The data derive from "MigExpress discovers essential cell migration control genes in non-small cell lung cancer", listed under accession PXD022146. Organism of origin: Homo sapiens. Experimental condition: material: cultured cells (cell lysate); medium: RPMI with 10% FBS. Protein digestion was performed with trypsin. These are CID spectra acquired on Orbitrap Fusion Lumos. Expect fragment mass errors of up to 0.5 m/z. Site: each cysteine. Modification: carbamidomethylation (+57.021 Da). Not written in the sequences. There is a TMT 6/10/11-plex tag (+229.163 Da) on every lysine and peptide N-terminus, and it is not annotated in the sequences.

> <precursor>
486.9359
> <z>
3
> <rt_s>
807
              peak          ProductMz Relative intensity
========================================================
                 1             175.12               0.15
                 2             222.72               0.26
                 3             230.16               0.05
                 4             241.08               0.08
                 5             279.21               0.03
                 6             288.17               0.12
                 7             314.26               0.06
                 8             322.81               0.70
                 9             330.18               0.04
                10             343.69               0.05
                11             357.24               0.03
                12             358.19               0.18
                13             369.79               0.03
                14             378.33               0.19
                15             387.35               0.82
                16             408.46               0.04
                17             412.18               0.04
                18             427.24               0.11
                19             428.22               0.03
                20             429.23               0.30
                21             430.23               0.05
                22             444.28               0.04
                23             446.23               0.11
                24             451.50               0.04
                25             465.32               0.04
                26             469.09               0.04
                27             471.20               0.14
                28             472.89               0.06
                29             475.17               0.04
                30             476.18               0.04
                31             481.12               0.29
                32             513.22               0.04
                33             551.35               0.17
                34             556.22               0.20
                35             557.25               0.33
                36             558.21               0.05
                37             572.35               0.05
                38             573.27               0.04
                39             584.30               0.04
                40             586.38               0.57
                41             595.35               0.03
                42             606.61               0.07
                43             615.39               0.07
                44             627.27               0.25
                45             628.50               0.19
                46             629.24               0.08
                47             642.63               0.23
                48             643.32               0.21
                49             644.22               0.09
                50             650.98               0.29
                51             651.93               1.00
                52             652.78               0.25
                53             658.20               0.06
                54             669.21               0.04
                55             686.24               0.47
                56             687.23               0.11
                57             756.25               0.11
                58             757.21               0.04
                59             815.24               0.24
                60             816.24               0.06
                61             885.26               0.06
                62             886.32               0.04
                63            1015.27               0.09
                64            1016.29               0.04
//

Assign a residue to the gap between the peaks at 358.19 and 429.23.
Observed 71.04, residue mass 71.04, matched to alanine (A).

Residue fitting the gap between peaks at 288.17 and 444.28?
Gap of 156.11 observed, consistent with residue mass 156.10 for arginine (R).

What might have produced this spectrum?
QAQEEAERLR 99%

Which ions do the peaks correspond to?
387.35 -> y(6)²⁺ | 322.81 -> y(5)²⁺ | 586.38 -> b(8)²⁺ | 686.24 -> b(4) | 557.25 -> b(3) | 429.23 -> b(2) | 481.12 -> p-H2O³⁺ | 222.72 -> y(3)²⁺ | 627.27 -> y(5)-NH3 | 815.24 -> b(5) | 642.63 -> b(9)²⁺ | 556.22 -> y(4)-NH3 | 378.33 -> y(6)-H2O²⁺ | 358.19 -> b(1) | 551.35 -> y(9)²⁺ | 175.12 -> y(1) | 288.17 -> y(2) | 427.24 -> y(3)-NH3 | 687.23 -> b(4)+i | 816.24 -> b(5)+i | 558.21 -> b(3)+i | 430.23 -> b(2)+i | 444.28 -> y(3) | 330.18 -> a(1) | 412.18 -> b(2)-NH3 | 428.22 -> y(3)-NH3+i

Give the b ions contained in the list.
b1, b2, b3, b4, b5, b8 and b9.

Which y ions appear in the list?
y1, y2, y3, y5, y6 and y9.

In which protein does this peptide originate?
Plectin (PLEC, Q15149), residues 1628 to 1637.

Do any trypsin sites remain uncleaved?
1, after R8.